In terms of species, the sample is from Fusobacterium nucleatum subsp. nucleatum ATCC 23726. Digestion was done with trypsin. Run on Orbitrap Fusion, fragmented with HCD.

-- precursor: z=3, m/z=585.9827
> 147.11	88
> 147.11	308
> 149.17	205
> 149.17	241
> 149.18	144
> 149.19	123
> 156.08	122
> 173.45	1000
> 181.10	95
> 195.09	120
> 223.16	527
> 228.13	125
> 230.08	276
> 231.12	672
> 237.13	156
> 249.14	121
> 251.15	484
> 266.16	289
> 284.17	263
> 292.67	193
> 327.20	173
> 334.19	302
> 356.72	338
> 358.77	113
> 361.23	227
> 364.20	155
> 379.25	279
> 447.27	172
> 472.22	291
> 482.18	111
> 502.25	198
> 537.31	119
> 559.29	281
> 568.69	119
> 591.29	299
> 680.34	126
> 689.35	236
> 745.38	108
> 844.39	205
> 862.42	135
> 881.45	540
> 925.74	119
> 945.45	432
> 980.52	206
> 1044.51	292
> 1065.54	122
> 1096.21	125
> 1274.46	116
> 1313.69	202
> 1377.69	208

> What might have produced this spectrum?
1) KHIPVHVTEQM(+15.99)VGHK	99%

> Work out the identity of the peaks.
  881.45 y8-CH4SO
  945.45 y8
  356.72 b6(2+)
  147.11 y1
  334.19 int PVH
  591.29 y10(2+)
  1044.51 y9
  266.16 b2
  559.29 y10-CH4SO(2+)
  379.25 b3
  284.17 y2
  689.35 y12(2+)
  361.23 b3-H2O
  1377.69 y12
  980.52 y9-CH4SO
  844.39 y7
  1313.69 y12-CH4SO
  447.27 int HIPV
  680.34 y12-H2O(2+)
  249.14 b2-NH3

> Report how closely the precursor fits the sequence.
Taking 585.9823 as the calculated m/z, the error equals +0.7 ppm.